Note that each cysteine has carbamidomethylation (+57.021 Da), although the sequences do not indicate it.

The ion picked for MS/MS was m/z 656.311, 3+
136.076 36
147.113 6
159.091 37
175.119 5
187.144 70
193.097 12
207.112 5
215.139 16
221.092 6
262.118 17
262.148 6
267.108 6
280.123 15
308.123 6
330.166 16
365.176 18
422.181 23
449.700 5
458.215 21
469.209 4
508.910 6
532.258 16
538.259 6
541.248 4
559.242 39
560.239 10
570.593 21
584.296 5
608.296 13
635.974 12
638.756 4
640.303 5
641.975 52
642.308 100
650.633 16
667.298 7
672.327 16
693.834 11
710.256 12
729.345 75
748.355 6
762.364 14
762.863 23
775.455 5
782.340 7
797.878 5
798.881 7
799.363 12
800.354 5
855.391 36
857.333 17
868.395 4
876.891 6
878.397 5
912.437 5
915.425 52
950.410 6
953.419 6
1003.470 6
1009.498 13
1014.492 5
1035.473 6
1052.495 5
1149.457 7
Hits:
- (carb)-TLDAHEDKVWGLHCSR (0.99)
Theoretical neutral mass: 1965.9115 Da; Explained intensity: 48%; Protein match: Transducin beta-like protein 3 (TBL3, Q12788); Residues whose order the peaks leave open: E6-K8
Peak assignments: 729.345 y6 | 915.425 y7 | 559.242 y4 | 159.091 imm(W) | 855.391 y14^2 | 762.863 y12^2 isotope | 422.181 y3 | 570.593 y14^3 | 458.215 y7^2 | 365.176 y6^2 | 532.258 y13^3 | 672.327 y5 | 650.633 prec-17^3 | 280.123 y4^2 | 762.364 y12^2 | 608.296 y15^3 | 693.834 y11^2 | 267.108 int. HE | 1035.473 b9-17 | 262.148 y2 | 1052.495 b9 | 797.878 y13^2 | 1014.492 y8 | 175.119 y1 | 449.700 y7-17^2

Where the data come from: Source species: Homo sapiens. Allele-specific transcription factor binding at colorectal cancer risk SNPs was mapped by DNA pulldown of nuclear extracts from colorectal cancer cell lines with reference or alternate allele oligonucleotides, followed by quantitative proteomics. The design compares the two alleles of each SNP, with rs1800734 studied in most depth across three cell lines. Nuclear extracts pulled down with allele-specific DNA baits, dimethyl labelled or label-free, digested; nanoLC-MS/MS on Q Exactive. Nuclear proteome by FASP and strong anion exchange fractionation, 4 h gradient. Conditions of this sample: strain: LoVo. The digest was prepared with trypsin. Ion dissociation was performed by HCD.